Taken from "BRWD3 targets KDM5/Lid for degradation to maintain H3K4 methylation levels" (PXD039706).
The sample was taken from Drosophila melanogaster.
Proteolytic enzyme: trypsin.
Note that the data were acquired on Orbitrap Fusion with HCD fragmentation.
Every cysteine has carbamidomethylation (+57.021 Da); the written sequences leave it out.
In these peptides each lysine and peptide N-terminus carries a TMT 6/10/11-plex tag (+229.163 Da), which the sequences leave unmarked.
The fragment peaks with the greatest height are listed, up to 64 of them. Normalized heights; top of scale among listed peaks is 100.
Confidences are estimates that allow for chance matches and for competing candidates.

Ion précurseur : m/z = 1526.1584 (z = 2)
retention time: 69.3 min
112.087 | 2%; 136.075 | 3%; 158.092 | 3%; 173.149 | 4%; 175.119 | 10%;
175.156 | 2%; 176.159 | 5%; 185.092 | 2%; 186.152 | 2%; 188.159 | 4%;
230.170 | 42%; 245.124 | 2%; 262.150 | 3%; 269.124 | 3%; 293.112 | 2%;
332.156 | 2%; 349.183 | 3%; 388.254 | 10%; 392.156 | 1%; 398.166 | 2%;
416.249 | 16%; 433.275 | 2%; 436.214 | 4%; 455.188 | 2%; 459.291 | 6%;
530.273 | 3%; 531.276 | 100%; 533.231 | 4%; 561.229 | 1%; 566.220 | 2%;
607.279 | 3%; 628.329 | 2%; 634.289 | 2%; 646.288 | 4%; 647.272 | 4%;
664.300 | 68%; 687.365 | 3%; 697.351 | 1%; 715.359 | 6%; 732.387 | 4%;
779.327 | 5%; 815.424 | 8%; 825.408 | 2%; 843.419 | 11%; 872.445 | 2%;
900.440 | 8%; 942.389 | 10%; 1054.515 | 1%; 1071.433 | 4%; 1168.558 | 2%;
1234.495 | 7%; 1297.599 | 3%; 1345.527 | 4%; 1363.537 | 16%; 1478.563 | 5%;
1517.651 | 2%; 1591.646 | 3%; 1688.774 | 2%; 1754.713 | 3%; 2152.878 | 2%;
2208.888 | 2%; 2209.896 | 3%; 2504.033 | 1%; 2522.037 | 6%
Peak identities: 175.12 y1, 262.15 y2, 349.18 y3, 436.21 y4, 607.28 y6, 664.30 y7, 779.33 y8, 942.39 y9, 1071.43 y10, 1234.50 y11, 1363.54 y12, 1478.56 y13, 1591.65 y14, 1754.71 y15, 2208.89 y20, 416.25 b1, 531.28 b2, 628.33 b3, 715.36 b4, 843.42 b5, 900.44 b6, 1054.52 b8, 1168.56 b9, 1297.60 b10, 1688.77 b13, 158.09 y1-NH3, 245.12 y2-NH3, 332.16 y3-NH3, 533.23 y5-NH3, 646.29 y7-H2O, 647.27 y7-NH3, 1345.53 y12-H2O, 697.35 b4-H2O, 825.41 b5-H2O, 388.25 a1, 687.37 a4, 815.42 a5, 872.45 a6, 1517.65 precursor-NH3(2+), 185.09 int. PS, 269.12 int. PGN, 293.11 int. EY, 398.17 int. PGNE, 561.23 int. PGNEY, 112.09 imm R-NH3, 136.08 imm Y, 230.17 tag ion, 2209.90 y20 iso1
Peptide candidates:
* WDPSQGPGNEYIDEYEYDGGNSSSR	confident, 99%
Mods: only the fixed ones; Molecular formula: C128[13C]4H184N33[15N]O50; Theoretical neutral mass: 3050.3005 Da; Mass error: +0.6 ppm; Protein match: Spectrin beta chain (beta-Spec, Q00963); Position in protein: 10-34; Organism: Drosophila melanogaster; Observed mass: 3050.302 Da; Order taken from the database: P7-G8, G20-N21